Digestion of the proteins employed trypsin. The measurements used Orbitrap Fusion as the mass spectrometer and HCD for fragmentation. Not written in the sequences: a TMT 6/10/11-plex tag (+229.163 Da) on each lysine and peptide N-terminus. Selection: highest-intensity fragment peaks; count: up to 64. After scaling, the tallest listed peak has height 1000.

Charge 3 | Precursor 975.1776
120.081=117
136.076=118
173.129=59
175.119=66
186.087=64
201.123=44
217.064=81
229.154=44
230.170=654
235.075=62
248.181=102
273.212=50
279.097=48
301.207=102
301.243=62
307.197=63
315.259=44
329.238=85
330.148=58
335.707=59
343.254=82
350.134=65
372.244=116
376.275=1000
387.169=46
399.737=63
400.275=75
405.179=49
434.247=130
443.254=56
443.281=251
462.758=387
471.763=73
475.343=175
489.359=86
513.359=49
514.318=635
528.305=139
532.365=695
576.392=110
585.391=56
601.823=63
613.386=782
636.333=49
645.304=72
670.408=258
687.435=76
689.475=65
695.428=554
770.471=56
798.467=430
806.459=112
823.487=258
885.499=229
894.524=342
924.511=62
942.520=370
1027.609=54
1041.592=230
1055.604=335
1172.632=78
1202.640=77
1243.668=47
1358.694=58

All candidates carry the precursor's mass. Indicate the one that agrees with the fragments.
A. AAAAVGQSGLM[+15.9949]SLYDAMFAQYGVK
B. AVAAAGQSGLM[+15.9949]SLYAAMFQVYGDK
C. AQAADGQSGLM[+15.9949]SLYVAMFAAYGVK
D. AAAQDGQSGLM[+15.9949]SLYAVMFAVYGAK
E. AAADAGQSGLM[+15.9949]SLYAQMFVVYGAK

A

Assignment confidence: very strong
What each peak is: y1 +K 376.275, y2 +V 475.343, y3 +G 532.365, y4 +Y 695.428, y5 +Q 823.487, y6 +A 894.524, y7 +F 1041.592, y8 +M 1172.632, y9 +A 1243.668, y10 +D 1358.694, b1 +A 301.207, b2 +A 372.244, b3 +A 443.281, b4 +A 514.318, b5 +V 613.386, b6 +G 670.408, b7 +Q 798.467, b8 +S 885.499, b9 +G 942.520, b10 +L 1055.604, b11 +M[+15.9949] 1202.640, y5-NH3 806.459, b9-H2O 924.511, a1 273.212, a5 585.391, a7 770.471, a10 1027.609, int. SL-CO 173.129, int. GQ 186.087, int. SL 201.123, int. M[+15.9949]S-H2O 217.064, int. M[+15.9949]S 235.075, int. YD 279.097, int. YDA 350.134, int. SGLM[+15.9949] 405.179, immonium F 120.081, immonium Y 136.076, intact tag 230.170